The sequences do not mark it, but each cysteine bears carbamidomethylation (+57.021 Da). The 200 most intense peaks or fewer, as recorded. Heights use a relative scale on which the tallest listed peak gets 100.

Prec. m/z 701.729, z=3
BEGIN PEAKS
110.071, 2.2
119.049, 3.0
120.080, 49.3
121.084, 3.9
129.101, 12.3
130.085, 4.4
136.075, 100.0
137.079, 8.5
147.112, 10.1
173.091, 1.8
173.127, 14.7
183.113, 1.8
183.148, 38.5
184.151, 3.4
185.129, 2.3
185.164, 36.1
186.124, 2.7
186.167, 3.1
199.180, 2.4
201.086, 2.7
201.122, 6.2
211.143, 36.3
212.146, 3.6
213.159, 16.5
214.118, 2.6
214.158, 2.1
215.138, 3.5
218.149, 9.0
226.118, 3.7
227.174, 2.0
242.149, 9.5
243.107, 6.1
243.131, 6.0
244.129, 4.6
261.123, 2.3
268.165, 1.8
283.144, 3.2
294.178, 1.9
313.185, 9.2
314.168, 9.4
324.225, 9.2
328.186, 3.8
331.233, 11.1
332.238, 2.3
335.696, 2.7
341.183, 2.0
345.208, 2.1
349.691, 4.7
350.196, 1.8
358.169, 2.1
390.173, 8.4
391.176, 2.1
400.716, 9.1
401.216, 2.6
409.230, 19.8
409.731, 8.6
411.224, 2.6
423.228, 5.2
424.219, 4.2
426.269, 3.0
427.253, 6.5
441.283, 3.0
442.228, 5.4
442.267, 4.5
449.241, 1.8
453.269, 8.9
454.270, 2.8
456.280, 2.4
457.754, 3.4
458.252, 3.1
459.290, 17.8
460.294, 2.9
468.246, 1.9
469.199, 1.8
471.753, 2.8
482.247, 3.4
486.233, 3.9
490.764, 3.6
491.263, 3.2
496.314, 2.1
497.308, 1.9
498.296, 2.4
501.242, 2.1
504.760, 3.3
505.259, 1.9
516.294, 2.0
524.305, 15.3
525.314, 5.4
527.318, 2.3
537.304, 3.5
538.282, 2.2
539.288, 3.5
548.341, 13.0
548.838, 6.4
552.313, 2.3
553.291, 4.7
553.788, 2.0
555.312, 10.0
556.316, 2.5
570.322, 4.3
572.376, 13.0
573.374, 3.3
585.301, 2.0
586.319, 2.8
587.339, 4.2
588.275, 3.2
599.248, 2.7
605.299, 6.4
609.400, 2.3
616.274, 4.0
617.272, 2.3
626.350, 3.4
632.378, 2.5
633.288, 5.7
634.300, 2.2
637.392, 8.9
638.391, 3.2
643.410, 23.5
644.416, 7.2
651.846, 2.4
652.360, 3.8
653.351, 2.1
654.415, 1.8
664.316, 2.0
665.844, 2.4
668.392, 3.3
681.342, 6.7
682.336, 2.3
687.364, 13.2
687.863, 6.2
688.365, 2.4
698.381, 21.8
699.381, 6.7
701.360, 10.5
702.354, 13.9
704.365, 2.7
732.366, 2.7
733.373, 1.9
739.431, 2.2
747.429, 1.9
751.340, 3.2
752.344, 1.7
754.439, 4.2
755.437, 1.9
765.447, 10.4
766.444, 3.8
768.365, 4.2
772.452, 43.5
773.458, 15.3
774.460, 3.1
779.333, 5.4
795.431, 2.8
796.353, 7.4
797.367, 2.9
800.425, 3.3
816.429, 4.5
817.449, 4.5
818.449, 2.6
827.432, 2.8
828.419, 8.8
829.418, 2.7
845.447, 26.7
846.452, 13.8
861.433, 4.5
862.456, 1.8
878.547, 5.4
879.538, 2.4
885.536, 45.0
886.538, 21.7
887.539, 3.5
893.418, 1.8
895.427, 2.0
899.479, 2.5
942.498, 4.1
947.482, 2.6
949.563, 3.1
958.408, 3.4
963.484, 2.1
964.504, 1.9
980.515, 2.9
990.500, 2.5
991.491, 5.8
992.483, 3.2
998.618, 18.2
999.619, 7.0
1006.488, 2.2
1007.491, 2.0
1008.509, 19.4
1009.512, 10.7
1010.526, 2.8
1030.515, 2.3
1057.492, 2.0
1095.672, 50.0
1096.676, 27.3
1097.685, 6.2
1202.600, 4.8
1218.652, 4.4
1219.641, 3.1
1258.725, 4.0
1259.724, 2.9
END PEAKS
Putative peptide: LVDKNQFYPLIEAIQLAK (99%)
PTMs: none | Elemental formula: C99H159N23O27 | Share of listed intensity explained: 72% | Cleavages seen: 16 of 17 | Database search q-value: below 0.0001
Peak annotations: immonium F (120.08); immonium F isotope (121.08); y1-H2O (129.10); y1-NH3 (130.09); immonium Y (136.08); immonium Y isotope (137.08); y1 (147.11); internal EA-CO (173.09); internal PL-CO (183.15); internal PL-CO isotope (184.15); internal AI (185.13); a2 (185.16); a2 isotope (186.17); internal LI-CO (199.18); internal EA (201.09); y2-NH3 (201.12); internal PL (211.14); internal PL isotope (212.15); b2 (213.16); internal IE-CO (215.14); y2 (218.15); internal LI (227.17); internal IQ (242.15); internal NQ (243.11); internal IE (243.13); internal DK (244.13); internal YP (261.12); internal AIQ (313.19); internal IEA (314.17); internal PLI (324.23); b3 (328.19); y3 (331.23); y3 isotope (332.24); b6-NH3++ (341.18); b6++ (349.69); b6++ isotope (350.20); internal DKN (358.17); internal NQF (390.17); internal NQF isotope (391.18); b7++ (423.23); internal AIQL (426.27); internal LIEA (427.25); internal EAIQ (442.23); y4-NH3 (442.27); internal PLIE (453.27); internal PLIE isotope (454.27); b4 (456.28); y4 (459.29); y4 isotope (460.29); b8++ (504.76); b8++ isotope (505.26); internal PLIEA (524.31); y10++ (548.34); y10++ isotope (548.84); b5-H2O (552.31); b9++ (553.29); b9++ isotope (553.79); b5 (570.32); y5 (572.38); y5 isotope (573.37); internal PLIEAI (637.39); internal PLIEAI isotope (638.39); y6 (643.41); y6 isotope (644.42); b6 (698.38); b6 isotope (699.38); y7-H2O (754.44); y7-H2O isotope (755.44); y7 (772.45); y7 isotope (773.46); y7 2nd isotope (774.46); a7 (817.45); a7 isotope (818.45); b7-H2O (827.43); b7-NH3 (828.42); b7-NH3 isotope (829.42); b7 (845.45); b7 isotope (846.45); y8 (885.54); y8 isotope (886.54); y8 2nd isotope (887.54); a8 (980.52); b8-H2O (990.50); b8-NH3 (991.49); y9 (998.62); y9 isotope (999.62); b8 (1008.51); b8 isotope (1009.51); y10 (1095.67); y10 isotope (1096.68); y10 2nd isotope (1097.69); b10 (1218.65); y11 (1258.73); y11 isotope (1259.72)

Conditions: Protease: trypsin. Note that the data were acquired on Orbitrap Exploris 480 with HCD fragmentation.